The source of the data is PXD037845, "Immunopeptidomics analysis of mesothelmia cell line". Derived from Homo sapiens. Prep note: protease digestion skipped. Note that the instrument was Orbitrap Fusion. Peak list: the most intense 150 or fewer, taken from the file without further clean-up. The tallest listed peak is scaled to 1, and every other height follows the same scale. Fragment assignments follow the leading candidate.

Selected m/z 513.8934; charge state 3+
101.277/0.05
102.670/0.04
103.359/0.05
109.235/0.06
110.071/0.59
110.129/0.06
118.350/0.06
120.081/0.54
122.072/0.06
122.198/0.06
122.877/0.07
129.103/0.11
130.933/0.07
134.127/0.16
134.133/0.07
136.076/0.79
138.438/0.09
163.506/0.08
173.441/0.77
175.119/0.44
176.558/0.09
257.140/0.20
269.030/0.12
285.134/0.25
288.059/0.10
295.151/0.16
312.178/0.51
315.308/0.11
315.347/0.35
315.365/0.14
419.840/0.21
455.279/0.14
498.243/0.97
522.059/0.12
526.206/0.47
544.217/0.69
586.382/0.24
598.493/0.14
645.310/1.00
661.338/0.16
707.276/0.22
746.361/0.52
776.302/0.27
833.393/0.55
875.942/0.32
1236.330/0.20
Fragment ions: 175.119 is y1, 312.178 is y2, 498.243 is y4, 645.310 is y5, 746.361 is y6, 833.393 is y7, 285.134 is b2, 544.217 is b5, 707.276 is b6, 295.151 is y2-NH3, 526.206 is b5-H2O, 776.302 is b7-H2O, 257.140 is a2, 110.071 is H immonium, 120.081 is F immonium, 136.076 is Y immonium
Proposed sequence: HFDGSYSTFGEHR 99%
Modified residues: none
Explained intensity: 66%
Backbone bonds with an ion: 8 of 12
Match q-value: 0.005
Source protein: Alpha-2-macroglobulin (A2M, Q7SIH1)
Position in protein: 1057-1069
Neutral mass: 1538.658 Da